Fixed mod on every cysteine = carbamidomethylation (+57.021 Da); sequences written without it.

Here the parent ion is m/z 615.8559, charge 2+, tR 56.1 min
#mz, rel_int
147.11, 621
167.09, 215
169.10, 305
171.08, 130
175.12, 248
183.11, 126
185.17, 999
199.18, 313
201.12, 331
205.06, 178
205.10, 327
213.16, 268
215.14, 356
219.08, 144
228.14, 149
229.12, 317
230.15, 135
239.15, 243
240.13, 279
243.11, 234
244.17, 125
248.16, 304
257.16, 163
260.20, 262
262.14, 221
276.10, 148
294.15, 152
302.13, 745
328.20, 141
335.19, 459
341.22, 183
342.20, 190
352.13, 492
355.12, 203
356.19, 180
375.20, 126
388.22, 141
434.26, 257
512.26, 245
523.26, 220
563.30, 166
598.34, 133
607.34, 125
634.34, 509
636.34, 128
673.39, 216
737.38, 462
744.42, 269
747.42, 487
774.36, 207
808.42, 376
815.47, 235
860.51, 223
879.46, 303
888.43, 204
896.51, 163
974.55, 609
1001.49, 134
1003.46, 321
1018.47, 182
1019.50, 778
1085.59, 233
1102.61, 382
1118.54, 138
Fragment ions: 147.11: y(1) +K | 248.16: y(2) +T | 335.19: y(3) +S | 434.26: y(4) +V | 563.30: y(5) +E | 634.34: y(6) +A | 747.42: y(7) +I | 860.51: y(8) +L | 974.55: y(9) +N | 1102.61: y(10) +Q | 257.16: b(2) +KQ | 896.51: b(8) | 230.15: y(2)-H2O | 1085.59: y(10)-NH3 | 239.15: b(2)-H2O | 240.13: b(2)-NH3 | 607.34: parent-NH3^2 | 341.22: internal NLI | 356.19: internal QNL
Putative peptide: KQNLIAEVSTK
Estimated probability: 99%
Calculated monoisotopic mass: 1229.6980 Da; Mass error: -0.6 ppm; Explained intensity: 32%; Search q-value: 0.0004; Neutral mass: 1229.697 Da; Cleavage: one end was not made by the enzyme

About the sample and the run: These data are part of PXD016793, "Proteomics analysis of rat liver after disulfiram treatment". The sample material stems from Rattus norvegicus. The sample: strain: Sprague-Dawley; material: liver; treatment: none (standard diet alone); dose: 0 mg/kg body weight; medium: standard diet; time: 12 weeks. Cleavage enzyme: trypsin. The mass spectrometer used was Q Exactive, with HCD as the fragmentation method.